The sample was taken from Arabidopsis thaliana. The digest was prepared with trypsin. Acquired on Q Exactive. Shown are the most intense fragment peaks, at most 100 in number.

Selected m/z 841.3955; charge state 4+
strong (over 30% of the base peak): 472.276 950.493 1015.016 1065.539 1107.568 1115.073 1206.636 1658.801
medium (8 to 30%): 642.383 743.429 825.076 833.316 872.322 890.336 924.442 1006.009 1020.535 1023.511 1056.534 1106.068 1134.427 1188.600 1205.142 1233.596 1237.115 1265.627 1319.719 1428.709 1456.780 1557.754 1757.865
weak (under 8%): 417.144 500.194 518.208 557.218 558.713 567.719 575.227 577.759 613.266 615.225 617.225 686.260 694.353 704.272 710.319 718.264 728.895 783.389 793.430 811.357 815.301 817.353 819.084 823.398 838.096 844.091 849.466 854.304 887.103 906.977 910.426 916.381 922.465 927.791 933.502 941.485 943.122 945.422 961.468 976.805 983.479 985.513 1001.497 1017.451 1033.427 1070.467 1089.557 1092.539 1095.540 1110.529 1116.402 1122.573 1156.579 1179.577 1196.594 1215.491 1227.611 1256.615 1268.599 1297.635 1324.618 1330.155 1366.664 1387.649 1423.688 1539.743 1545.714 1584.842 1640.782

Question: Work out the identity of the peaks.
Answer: y4 at 472.276, y6 +GI at 642.383, y7 +T at 743.429, y8 +W(+3.99) at 933.502, y9 +S at 1020.535, y10 +S at 1107.568, y11 +V at 1206.636, y12 +I at 1319.719, y13 +H at 1456.780, y13^2 at 728.895, y14 +Q at 1584.842, y15^2 +I at 849.466, y16^2 +D at 906.977, y17^2 +S at 950.493, y18^2 +E at 1015.016, y19^2 +T at 1065.539, y20^2 +V at 1115.073, y21^2 +M(+15.99) at 1188.600, y22^2 +P at 1237.115, y22^3 at 825.076, y23^2 +G at 1265.627, y23^3 at 844.091, y24^2 +E at 1330.155, y24^3 at 887.103, b5 at 518.208, b6 +G at 575.227, b7 +E at 704.272, b8 +E at 833.316, b9 +G at 890.336, b11 +PM(+15.99) at 1134.427, y10-H2O at 1089.557, y17-H2O^2 at 941.485, y18-H2O^2 at 1006.009, y19-H2O^2 at 1056.534, y20-H2O^2 at 1106.068, y21-H2O^2 at 1179.577, y23-H2O^2 at 1256.615, b5-H2O at 500.194, b6-H2O at 557.218, b7-H2O at 686.260, b8-H2O at 815.301, b9-H2O at 872.322, b12-H2O at 1215.491

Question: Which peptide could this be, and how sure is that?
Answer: AESETGEEGPM(+15.99)VTESDIQHIVSSW(+3.99)TGIPVEK
Chance of being right: 0.85
Also possible: anything else (0.15)